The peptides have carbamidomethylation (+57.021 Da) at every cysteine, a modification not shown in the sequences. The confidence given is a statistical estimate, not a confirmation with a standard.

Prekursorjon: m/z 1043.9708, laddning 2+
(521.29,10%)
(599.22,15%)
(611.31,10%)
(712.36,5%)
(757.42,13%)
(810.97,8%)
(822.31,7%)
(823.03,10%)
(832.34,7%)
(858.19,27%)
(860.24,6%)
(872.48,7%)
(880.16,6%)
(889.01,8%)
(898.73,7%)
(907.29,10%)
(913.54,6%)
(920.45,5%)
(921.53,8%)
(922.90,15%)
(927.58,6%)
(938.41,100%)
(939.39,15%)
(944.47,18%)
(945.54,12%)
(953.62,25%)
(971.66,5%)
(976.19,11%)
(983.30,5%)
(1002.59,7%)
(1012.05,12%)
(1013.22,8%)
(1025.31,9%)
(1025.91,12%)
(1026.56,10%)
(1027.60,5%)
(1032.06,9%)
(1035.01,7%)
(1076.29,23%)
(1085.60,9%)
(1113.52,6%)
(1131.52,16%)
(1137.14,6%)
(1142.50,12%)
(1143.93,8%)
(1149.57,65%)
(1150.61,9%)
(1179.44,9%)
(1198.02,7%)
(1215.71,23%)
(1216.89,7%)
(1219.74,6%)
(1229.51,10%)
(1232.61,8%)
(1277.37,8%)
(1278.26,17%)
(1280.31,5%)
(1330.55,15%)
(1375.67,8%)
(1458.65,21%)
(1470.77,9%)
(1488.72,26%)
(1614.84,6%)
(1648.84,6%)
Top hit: ELTEGVKTSGM[Oxidation]PEICQEY
Estimated confidence: 0.99
Modified residues: oxidation on M11; Calculated monoisotopic mass: 2085.9235 Da; Intensity explained: 58%; Bonds covered: 14 of 17; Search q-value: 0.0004; Species: Homo sapiens; Measured neutral mass: 2085.927 Da
Peak annotations: 599.22 is y4; 611.31 is b6-H2O; 712.36 is y5; 757.42 is b7; 872.48 is y15²⁺; 889.01 is b16²⁺; 920.45 is y7-H2O; 921.53 is y7-NH3; 922.90 is y16²⁺; 927.58 is b9-H2O; 938.41 is y7; 939.39 is y7 13C; 945.54 is b9; 953.62 is b17²⁺; 1002.59 is b10; 1035.01 is precursor-H2O²⁺; 1085.60 is y8; 1131.52 is b11-H2O; 1142.50 is y9; 1149.57 is b11; 1150.61 is b11 13C; 1229.51 is y10; 1330.55 is y11; 1375.67 is b13; 1458.65 is y12; 1470.77 is b14-H2O; 1488.72 is b14; 1614.84 is y14; 1648.84 is b15

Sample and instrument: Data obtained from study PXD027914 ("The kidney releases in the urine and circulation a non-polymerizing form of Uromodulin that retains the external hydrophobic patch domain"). The sample analysed here came from Homo sapiens. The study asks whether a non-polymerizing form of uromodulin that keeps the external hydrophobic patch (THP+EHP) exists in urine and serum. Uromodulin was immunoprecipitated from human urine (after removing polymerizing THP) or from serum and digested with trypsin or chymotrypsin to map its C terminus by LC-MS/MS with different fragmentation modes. Sample details: method: Orbitrap Fusion Lumos, chymotrypsin digest, CID. The enzyme used for digestion was chymotrypsin. Which fragmentation method? CID. Expect fragment mass errors of up to 0.5 m/z.